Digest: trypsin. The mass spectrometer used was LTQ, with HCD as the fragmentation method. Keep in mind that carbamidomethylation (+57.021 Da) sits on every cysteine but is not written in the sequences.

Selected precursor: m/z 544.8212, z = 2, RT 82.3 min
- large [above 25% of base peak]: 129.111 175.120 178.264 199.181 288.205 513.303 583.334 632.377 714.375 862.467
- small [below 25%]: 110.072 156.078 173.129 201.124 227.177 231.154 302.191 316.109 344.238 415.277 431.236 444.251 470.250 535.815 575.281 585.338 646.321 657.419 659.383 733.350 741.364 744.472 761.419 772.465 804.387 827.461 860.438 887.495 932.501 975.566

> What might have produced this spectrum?
- ILTESAIVSR - 99%

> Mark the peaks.
175.120 is y1 | 199.181 is a2 | 227.177 is b2 | 535.815 is p-H2O^2+ | 632.377 is y6 | 761.419 is y7 | 862.467 is y8

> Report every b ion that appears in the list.
b2.

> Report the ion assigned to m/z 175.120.
m/z 175.120 is identified as y1, representing the last residue (R), charge 1+.

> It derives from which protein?
carbonic anhydrase (RHE_PD00192, Q8KL91), residues 180 to 189.

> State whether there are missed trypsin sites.
No site was missed.